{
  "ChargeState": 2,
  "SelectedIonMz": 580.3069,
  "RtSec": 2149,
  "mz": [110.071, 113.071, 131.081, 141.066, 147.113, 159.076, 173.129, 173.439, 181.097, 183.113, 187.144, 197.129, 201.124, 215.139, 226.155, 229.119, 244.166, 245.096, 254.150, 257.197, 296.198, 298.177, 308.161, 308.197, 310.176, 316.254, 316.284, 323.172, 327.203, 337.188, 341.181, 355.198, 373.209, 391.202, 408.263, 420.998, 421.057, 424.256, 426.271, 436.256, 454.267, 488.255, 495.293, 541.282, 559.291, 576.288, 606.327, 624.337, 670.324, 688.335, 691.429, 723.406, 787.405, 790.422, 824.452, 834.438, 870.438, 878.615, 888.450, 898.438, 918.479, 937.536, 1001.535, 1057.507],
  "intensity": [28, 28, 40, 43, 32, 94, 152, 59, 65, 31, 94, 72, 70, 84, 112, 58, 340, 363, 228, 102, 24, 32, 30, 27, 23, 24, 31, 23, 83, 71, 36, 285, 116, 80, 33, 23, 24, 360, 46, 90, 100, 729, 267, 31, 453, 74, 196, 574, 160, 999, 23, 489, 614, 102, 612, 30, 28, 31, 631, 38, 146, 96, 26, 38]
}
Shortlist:
1) GTLTVEAPM(+15.99)PK (99%)
Modifications: oxidation on M9; Elemental formula: C50H86N12O17S; Mass error: +3.3 ppm; Bonds covered: 9 of 10; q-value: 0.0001; Source protein: Heat shock protein beta-1 (HSPB1, P04792); Position in protein: 161-171; Protein's organism: Homo sapiens
Ion assignments: 131.081: a2 | 141.066: b2-H2O | 147.113: y1 | 159.076: b2 | 173.129: int(TV-CO) | 183.113: int(TV-H2O) | 187.144: int(TL-CO) | 197.129: int(TL-H2O) | 201.124: int(TV) | 215.139: int(TL) | 226.155: y2-H2O | 229.119: int(VE) | 244.166: y2 | 245.096: int(PM(+15.99)) | 254.150: b3-H2O | 327.203: y3-CH4SO | 355.198: b4-H2O | 373.209: b4 | 391.202: y3 | 424.256: y4-CH4SO | 454.267: b5-H2O | 488.255: y4 | 495.293: y5-CH4SO | 559.291: y5 | 624.337: y6-CH4SO | 670.324: y6-H2O | 688.335: y6 | 723.406: y7-CH4SO | 787.405: y7 | 824.452: y8-CH4SO | 870.438: y8-H2O | 888.450: y8 | 898.438: b9-H2O | 937.536: y9-CH4SO | 1001.535: y9

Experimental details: Taxon: Homo sapiens. Data were acquired on peptides that had not been treated with a protease. Spectra from Orbitrap Fusion.